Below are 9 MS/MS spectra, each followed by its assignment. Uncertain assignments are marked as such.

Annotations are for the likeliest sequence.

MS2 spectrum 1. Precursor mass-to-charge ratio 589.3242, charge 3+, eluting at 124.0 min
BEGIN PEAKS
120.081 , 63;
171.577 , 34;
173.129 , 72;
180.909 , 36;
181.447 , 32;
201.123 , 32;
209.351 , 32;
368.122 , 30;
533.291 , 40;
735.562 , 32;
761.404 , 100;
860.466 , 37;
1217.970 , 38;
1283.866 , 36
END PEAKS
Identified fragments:
761.404: y6+
173.129: a2+
120.081: immonium F
533.291: y4+
860.466: y7+
201.123: b2+
Best candidate: SLTGLLSSFVEVE[Carbamidomethyl]SIK
Probability correct: 0.35

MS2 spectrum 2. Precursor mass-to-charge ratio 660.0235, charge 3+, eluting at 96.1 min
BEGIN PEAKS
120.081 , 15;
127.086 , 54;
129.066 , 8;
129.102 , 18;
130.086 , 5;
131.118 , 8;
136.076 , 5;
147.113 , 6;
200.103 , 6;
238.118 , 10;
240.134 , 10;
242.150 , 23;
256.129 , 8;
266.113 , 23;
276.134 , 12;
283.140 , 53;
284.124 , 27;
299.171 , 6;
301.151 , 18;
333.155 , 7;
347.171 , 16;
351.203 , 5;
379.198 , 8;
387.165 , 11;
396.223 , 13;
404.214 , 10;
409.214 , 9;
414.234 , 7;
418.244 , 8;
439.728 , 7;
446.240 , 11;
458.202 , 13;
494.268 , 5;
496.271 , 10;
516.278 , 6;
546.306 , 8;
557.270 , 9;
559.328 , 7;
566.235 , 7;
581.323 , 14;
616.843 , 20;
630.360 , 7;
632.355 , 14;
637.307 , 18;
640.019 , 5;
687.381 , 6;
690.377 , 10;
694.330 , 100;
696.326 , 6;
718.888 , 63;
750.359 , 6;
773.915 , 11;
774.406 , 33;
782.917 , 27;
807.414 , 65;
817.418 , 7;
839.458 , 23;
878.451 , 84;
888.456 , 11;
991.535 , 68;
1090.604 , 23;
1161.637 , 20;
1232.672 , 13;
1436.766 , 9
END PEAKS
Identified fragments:
694.330: y6+
878.451: y8+
991.535: y9+
807.414: y7+
718.888: y14++
283.140: b2-H2O+
774.406: y15-NH3++
782.917: y15++
284.124: b2-NH3+
839.458: y16++
1090.604: y10+
242.150: internal LQ
1161.637: y11+
616.843: y12++
129.102: y1-H2O+
301.151: b2+
637.307: y5+
347.171: internal GFAA
120.081: immonium F
581.323: y11++
396.223: b3-H2O+
1232.672: y12+
276.134: internal GFA
446.240: internal LQGF
773.915: y15-H2O++
888.456: b8+
496.271: y9++
404.214: y7++
690.377: y13++
409.214: b7++
1436.766: y14+
439.728: y8++
414.234: b3+
333.155: internal QGF
817.418: b7+
299.171: internal LQG
147.113: y1+
130.086: y1-NH3+
494.268: b9++
Best candidate: [Carbamyl]-EKLQGFAAVLAIGSSRC[Carbamidomethyl]K
Probability correct: 0.80
Competing matches: EK[Carbamyl]LQGFAAVLAIGSSRC[Carbamidomethyl]K (0.10)
The peaks do not settle the modification site.

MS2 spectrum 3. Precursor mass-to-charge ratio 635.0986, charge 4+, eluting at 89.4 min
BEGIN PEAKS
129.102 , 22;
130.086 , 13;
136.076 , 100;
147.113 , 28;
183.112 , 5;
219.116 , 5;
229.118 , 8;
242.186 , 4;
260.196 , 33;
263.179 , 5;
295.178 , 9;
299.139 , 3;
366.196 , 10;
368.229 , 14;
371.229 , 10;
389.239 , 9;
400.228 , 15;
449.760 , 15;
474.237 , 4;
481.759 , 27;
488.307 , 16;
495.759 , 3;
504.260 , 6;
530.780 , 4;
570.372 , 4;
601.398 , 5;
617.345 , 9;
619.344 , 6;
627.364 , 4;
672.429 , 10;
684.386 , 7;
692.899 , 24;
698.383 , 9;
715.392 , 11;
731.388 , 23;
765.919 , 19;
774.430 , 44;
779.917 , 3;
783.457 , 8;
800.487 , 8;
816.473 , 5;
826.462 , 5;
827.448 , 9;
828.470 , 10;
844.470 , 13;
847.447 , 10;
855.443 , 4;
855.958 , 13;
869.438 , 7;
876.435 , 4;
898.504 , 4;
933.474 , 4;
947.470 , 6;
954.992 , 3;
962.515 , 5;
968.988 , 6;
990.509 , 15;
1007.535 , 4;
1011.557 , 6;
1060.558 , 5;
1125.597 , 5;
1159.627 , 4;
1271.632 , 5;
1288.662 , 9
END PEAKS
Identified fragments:
136.076: immonium Y
260.196: y2+
147.113: y1+
731.388: b6+
129.102: y1-H2O+
765.919: y13++
488.307: y4+
990.509: b8-NH3+
130.086: y1-NH3+
844.470: b7+
672.429: y6+
371.229: y3-H2O+
366.196: b6++
847.447: y14++
827.448: b7-NH3+
389.239: y3+
617.345: b5+
800.487: y7+
783.457: y7-NH3+
229.118: internal VE
869.438: b14++
684.386: y12++
504.260: b4+
968.988: b16++
816.473: a7+
219.116: a2+
601.398: y5+
183.112: b2-CH4SO+
826.462: b7-H2O+
242.186: y2-H2O+
627.364: y11++
1007.535: b8+
933.474: b15++
495.759: b8-NH3++
Best candidate: M[Oxidation]VRTINLYYNN[Ammonia-loss]RTVQAIVELK
Probability correct: 0.30
Competing matches: M[Oxidation]VRTINLYYN[Ammonia-loss]NRTVQAIVELK (0.05)
The peaks do not settle the modification site.

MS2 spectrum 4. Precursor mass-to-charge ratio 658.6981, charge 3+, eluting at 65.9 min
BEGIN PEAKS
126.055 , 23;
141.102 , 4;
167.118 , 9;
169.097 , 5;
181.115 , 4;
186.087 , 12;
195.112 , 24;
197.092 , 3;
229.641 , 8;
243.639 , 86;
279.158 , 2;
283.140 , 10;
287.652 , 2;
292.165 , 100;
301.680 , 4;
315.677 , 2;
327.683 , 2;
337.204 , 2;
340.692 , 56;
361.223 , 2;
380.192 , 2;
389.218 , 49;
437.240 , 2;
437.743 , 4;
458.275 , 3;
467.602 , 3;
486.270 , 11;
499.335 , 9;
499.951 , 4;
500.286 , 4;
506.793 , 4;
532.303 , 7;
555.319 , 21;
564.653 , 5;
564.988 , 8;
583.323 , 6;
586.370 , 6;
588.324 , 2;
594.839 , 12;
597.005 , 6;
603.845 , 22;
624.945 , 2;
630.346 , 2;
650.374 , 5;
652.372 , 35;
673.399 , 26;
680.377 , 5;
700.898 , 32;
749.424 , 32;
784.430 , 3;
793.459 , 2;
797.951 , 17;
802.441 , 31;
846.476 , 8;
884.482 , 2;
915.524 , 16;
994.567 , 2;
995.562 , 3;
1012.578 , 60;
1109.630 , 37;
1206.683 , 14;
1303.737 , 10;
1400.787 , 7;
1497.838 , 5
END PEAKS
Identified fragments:
292.165: internal PPP
1012.578: y9+
389.218: internal PPPP
1109.630: y10+
652.372: y12++
700.898: y13++
749.424: y14++
802.441: y7+
673.399: y6+
195.112: internal PP
603.845: y11++
555.319: y10++
797.951: y15++
915.524: y8+
1206.683: y11+
594.839: y11-H2O++
186.087: b2+
486.270: internal PPPPP
1303.737: y12+
283.140: b3+
499.335: y4+
167.118: internal PP-CO
846.476: y16++
564.988: y16+++ isotope
1400.787: y13+
586.370: y5+
597.005: y17+++
583.323: internal PPPPPP
1497.838: y14+
169.097: internal AP
564.653: y16+++
506.793: y9++
141.102: internal AP-CO
784.430: y7-H2O+
437.240: internal PPLE
337.204: y6++
994.567: y9-H2O+
380.192: b4+
Best candidate: [Carbamyl]-AAPPPPPPPPPLESSPRVK
Probability correct: 0.85

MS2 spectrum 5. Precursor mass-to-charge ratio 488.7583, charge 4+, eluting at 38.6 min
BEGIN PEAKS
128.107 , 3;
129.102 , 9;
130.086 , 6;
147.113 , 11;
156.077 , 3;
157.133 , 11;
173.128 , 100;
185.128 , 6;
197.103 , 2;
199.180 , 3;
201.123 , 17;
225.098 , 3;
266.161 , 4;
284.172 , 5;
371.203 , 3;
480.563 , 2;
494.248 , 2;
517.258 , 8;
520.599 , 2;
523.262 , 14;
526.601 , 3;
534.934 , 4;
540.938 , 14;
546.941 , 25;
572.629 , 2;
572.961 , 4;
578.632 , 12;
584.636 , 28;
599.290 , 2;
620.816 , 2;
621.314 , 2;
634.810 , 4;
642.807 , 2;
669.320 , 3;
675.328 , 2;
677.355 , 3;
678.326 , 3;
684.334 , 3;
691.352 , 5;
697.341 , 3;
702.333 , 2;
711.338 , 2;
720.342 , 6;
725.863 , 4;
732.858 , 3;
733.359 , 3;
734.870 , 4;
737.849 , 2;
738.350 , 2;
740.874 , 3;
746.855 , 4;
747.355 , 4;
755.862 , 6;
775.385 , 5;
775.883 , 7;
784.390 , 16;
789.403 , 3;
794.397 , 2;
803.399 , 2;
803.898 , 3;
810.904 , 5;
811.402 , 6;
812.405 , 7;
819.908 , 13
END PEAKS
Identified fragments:
173.128: a2+
584.636: y15+++
546.941: y14+++
201.123: b2+
784.390: y13++
523.262: y13+++
819.908: y14++
157.133: internal LA-CO
147.113: y1+
129.102: y1-H2O+
775.883: y13-NH3++
185.128: internal LA
811.402: y14-NH3++
130.086: y1-NH3+
284.172: y2+
775.385: y13-H2O++
810.904: y14-H2O++
266.161: y2-H2O+
225.098: internal SH
684.334: y11++
740.874: y12++
371.203: y3+
494.248: y12+++
197.103: internal SH-CO
675.328: y11-H2O++
Best candidate: SLLASLHTSRSAYH[Carbamidomethyl]SHK
Probability correct: 0.35
Competing matches: SLLASLH[Carbamidomethyl]TSRSAYHSHK (0.35)
The peaks do not settle the modification site.

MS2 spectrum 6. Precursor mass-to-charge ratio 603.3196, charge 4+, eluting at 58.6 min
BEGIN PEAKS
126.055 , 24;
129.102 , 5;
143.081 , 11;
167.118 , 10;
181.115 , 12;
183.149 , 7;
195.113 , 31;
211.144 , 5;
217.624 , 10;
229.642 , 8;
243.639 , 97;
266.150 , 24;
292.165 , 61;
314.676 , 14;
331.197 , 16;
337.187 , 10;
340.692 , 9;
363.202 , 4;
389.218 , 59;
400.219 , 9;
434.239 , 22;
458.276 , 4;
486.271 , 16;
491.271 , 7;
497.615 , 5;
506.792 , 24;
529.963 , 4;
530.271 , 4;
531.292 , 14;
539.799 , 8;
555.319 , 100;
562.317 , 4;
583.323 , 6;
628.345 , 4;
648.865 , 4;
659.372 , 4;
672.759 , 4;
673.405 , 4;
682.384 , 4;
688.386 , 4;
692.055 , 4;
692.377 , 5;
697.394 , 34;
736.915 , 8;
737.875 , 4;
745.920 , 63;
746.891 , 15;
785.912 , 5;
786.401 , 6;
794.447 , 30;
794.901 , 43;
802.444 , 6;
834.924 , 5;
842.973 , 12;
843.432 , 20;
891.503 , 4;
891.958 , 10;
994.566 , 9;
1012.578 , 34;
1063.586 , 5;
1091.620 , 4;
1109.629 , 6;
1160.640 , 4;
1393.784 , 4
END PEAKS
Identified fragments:
745.920: y14-H3PO4++
292.165: internal PPP
389.218: internal PPPP
794.901: y14++
697.394: y13-H3PO4++
794.447: y15-H3PO4++
266.150: internal APP
434.239: b5+
843.432: y15++
486.271: internal PPPPP
331.197: y3+
531.292: b6+
842.973: y16-H3PO4++
143.081: b2+
891.958: y16++
337.187: b4+
400.219: y4-H3PO4+
583.323: internal PPPPPP
786.401: y14-NH3++
129.102: y1-H2O+
834.924: y15-NH3++
891.503: y17-H3PO4++
648.865: y12-H3PO4++
530.271: y14+++
628.345: b7+
1393.784: y13-H3PO4+
363.202: internal APPP
737.875: y13-NH3++
Best candidate: AAPPPPPPPPPLESSPRVKS[Phospho]PSK
Probability correct: 0.75
Competing matches: AAPPPPPPPPPLES[Phospho]SPRVKSPSK (0.10); AAPPPPPPPPPLESS[Phospho]PRVKSPSK (0.05)
The peaks do not settle the modification site.

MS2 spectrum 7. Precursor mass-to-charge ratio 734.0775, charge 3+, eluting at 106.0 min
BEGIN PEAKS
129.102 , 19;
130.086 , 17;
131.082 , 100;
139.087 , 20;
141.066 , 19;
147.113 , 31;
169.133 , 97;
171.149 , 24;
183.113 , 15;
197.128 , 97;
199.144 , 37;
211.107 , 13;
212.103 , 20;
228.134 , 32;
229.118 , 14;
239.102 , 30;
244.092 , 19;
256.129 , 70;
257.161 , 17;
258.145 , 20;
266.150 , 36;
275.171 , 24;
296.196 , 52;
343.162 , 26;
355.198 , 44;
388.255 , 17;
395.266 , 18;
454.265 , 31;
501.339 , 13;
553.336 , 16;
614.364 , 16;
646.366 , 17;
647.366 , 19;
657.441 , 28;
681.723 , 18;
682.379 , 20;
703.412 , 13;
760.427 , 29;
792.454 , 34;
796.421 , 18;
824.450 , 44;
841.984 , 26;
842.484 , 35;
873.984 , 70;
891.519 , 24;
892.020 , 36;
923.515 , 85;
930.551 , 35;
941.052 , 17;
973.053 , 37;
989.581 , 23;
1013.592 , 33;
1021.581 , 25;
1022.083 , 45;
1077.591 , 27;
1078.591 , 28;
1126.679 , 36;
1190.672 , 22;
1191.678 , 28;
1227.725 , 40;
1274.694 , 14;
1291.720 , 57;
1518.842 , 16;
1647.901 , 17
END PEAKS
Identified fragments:
131.082: a1+
197.128: internal PV
169.133: internal PV-CO
923.515: y15++
256.129: b2+
873.984: y14++
1291.720: y10+
296.196: internal PVV
1022.083: y17++ isotope
824.450: y13++
355.198: b3+
1227.725: y10-CH4SO+
199.144: internal VV
973.053: y16++
892.020: y15-CH4SO++ isotope
1126.679: y9-CH4SO+
842.484: y14-CH4SO++ isotope
930.551: y7+
792.454: y13-CH4SO++
1013.592: y8-CH4SO+
228.134: a2+
454.265: b4+
147.113: y1+
1191.678: y9+ isotope
657.441: y5+
1078.591: y8+ isotope
1077.591: y8+
343.162: internal VEN
841.984: y14-CH4SO++
1021.581: y17++
171.149: internal VV-CO
275.171: y2+
891.519: y15-CH4SO++
989.581: y17-CH4SO++
1190.672: y9+
682.379: b6+
258.145: y2-NH3+
244.092: internal EN
129.102: y1-H2O+
796.421: b7+
395.266: internal PVVV
941.052: y16-CH4SO++
257.161: y2-H2O+
388.255: y3+
1647.901: y13+
646.366: y10++
130.086: y1-NH3+
1518.842: y12+
553.336: b5+
614.364: y10-CH4SO++
1274.694: y10-NH3+
229.118: internal VE
501.339: y4+
211.107: internal VE-H2O
Best candidate: [Carbamidomethyl]-TPVVVENITLM[Oxidation]C[Carbamidomethyl]LRILQK
Probability correct: 0.60

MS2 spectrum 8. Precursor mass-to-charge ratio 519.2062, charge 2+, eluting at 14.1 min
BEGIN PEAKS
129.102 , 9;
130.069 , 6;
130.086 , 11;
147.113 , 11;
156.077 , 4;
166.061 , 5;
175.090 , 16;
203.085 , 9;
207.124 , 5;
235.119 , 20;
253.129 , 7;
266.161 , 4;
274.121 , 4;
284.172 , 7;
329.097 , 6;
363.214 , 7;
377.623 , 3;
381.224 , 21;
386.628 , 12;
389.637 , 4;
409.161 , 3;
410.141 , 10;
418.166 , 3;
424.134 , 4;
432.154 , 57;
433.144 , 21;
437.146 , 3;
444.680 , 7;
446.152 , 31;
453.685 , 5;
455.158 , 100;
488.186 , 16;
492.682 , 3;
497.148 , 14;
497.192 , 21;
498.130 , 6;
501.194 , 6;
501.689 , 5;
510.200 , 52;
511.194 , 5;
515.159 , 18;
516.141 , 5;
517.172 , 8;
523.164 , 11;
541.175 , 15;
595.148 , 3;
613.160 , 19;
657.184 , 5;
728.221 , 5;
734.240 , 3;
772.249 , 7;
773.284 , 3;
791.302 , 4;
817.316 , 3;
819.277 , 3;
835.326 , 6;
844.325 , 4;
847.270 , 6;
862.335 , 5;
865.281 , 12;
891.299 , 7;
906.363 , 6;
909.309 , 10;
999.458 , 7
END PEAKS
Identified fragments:
510.200: precursor-H2O++
446.152: b8++
381.224: y3+
175.090: a2+
147.113: y1+
130.086: y1-NH3+
129.102: y1-H2O+
203.085: b2+
444.680: y8-H2O++
891.299: b8+
363.214: y3-H2O+
284.172: y2+
906.363: y8+
835.326: y7+
453.685: y8++
657.184: b6+
266.161: y2-H2O+
274.121: b3+
418.166: y7++
817.316: y7-H2O+
437.146: b8-H2O++
409.161: y7-H2O++
Best candidate: MAAETDPHK with a calcium ion in place of two protons (+37.947 Da) (unlocalised)
Probability correct: 0.90

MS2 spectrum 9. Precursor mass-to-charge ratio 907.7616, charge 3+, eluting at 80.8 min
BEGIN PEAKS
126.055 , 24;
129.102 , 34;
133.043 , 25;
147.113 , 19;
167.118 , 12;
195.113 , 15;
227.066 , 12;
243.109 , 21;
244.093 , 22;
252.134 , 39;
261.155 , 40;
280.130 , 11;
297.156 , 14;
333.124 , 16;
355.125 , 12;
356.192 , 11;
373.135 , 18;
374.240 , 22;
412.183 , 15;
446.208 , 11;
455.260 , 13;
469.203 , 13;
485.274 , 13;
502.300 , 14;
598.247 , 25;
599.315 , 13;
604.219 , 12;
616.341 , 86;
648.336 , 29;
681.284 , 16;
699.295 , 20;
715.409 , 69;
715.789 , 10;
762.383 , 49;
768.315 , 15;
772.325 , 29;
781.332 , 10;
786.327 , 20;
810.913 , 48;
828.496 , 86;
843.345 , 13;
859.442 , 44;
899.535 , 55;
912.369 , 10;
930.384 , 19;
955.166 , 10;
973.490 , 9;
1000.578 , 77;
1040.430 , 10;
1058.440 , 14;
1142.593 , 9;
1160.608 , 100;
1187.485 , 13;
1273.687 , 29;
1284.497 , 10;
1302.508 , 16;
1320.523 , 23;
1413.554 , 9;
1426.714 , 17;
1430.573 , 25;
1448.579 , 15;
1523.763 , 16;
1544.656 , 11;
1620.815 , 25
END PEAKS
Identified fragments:
1160.608: y10+
828.496: y7+
616.341: y5+
1000.578: y9+
715.409: y6+
899.535: y8+
261.155: y2+
129.102: y1-H2O+
1273.687: y11+
772.325: b14-H2O++
1430.573: b13-H2O+
133.043: immonium C(cam)
598.247: b5-H2O+
1320.523: b12+
244.093: internal DQ
374.240: y3+
243.109: internal NQ
786.327: b7-H2O+
699.295: b6-H2O+
930.384: b9-H2O+
147.113: y1+
373.135: internal QED
1302.508: b12-H2O+
333.124: internal C[Carbamidomethyl]TA
1448.579: b13+
412.183: b3-H2O+
297.156: b2-H2O+
502.300: y4+
1058.440: b10-H2O+
485.274: y4-NH3+
599.315: y5-NH3+
843.345: b8-H2O+
469.203: b4-H2O+
1187.485: b11-H2O+
455.260: internal LVNQ
355.125: internal QED-H2O
446.208: internal LC[Carbamidomethyl]TA
356.192: internal NQL
781.332: b14++
715.789: b13-H2O++
1142.593: y10-H2O+
Best candidate: EK[Carbamidomethyl]DGETSGSQEDQLC[Carbamidomethyl]TALVNQLNK
Probability correct: 0.30
Competing matches: E[Carbamidomethyl]KDGETSGSQEDQLC[Carbamidomethyl]TALVNQLNK (0.30); [Carbamidomethyl]-EKDGETSGSQEDQLC[Carbamidomethyl]TALVNQLNK (0.05)
The peaks do not settle the modification site.

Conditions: Digestion: trypsin. Recorded with HCD fragmentation (instrument: Orbitrap Exploris 480).